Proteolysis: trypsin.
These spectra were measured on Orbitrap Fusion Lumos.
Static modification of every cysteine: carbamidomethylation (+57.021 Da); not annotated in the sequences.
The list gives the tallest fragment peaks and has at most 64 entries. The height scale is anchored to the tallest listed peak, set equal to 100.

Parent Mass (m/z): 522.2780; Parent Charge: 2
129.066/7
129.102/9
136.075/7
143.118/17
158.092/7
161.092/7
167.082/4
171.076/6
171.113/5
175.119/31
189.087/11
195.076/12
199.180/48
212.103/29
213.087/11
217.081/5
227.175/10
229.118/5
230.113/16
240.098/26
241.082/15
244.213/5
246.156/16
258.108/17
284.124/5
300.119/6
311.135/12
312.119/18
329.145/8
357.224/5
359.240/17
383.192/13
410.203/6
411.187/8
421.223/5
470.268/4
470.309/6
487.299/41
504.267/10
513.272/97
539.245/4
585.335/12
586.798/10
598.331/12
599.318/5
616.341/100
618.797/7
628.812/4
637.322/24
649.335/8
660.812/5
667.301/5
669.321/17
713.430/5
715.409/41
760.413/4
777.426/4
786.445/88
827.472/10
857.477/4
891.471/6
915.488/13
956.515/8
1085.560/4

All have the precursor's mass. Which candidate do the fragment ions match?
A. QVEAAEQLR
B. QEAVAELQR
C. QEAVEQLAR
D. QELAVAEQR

QEAVEQLAR, choice C. The counts of b and y ions that match are 3 for A, 7 for B, 10 for C and 4 for D.

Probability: 0.99
Marked peaks: 616.341 = y5, 513.272 = p-H2O++, 786.445 = y7, 487.299 = y4, 715.409 = y6, 175.119 = y1, 240.098 = b2-H2O, 312.119 = b3-NH3, 258.108 = b2, 143.118 = int AV-CO, 359.240 = y3, 246.156 = y2, 230.113 = a2, 241.082 = b2-NH3, 915.488 = y8, 311.135 = b3-H2O, 598.331 = y5-H2O, 329.145 = b3, 411.187 = b4-NH3, 158.092 = y1-NH3, 410.203 = b4-H2O, 667.301 = b6-H2O, 171.113 = int AV, 599.318 = y5-NH3, 229.118 = int VE, 470.268 = y4-NH3, 539.245 = b5-H2O
Probable second peptide in the scan: IITSEENKDIVM(+15.99)R, charge 3, m/z 521.94; its peaks: 227.175 = b2, 421.223 = y3, 649.335 = y5, 777.426 = y6, 891.471 = y7